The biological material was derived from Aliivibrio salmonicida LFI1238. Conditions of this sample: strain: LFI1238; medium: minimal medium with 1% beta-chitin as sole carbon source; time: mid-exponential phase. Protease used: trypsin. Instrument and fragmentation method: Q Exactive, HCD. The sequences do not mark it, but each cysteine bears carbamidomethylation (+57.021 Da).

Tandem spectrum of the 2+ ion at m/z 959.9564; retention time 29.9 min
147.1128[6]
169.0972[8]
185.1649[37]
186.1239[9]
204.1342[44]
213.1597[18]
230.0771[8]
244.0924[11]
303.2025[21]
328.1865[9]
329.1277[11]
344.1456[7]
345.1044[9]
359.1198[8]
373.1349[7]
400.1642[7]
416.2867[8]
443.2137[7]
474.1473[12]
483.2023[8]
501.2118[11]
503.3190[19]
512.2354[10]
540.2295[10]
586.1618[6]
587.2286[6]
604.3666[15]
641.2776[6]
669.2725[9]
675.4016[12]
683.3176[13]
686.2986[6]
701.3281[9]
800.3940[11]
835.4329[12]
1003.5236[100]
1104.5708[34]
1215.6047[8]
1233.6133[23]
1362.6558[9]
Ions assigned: 147.1128 y1+, 169.0972 int PA, 185.1649 a2+, 186.1239 y2-H2O+, 204.1342 y2+, 213.1597 b2+, 230.0771 int DN, 244.0924 int NE, 303.2025 y3+, 328.1865 b3+, 329.1277 int PAC, 344.1456 int LDD, 345.1044 int DDN, 359.1198 int DNE, 373.1349 int NEE, 400.1642 int PACA, 416.2867 y4+, 443.2137 b4+, 474.1473 int DDNE, 501.2118 int PACAT, 503.3190 y5+, 540.2295 b5-NH3+, 604.3666 y6+, 669.2725 b6-NH3+, 675.4016 y7+, 686.2986 b6+, 835.4329 y8+, 1003.5236 y10+, 1104.5708 y11+, 1215.6047 y12-H2O+, 1233.6133 y12+, 1362.6558 y13+
Sequence: VLDDNEETPACATSLVGK
Confidence in the match: firm, 99%
Alternatives: -
Chemical formula: C79H131N21O32S
Monoisotopic mass: 1917.8990 Da
Precursor mass error: -0.4 ppm
Intensity explained: 88%
Cleavages seen: 15 of 17
From protein: Valine--tRNA ligase (valS, B6EMT0)
Organism: Aliivibrio salmonicida
Neutral mass: 1917.898 Da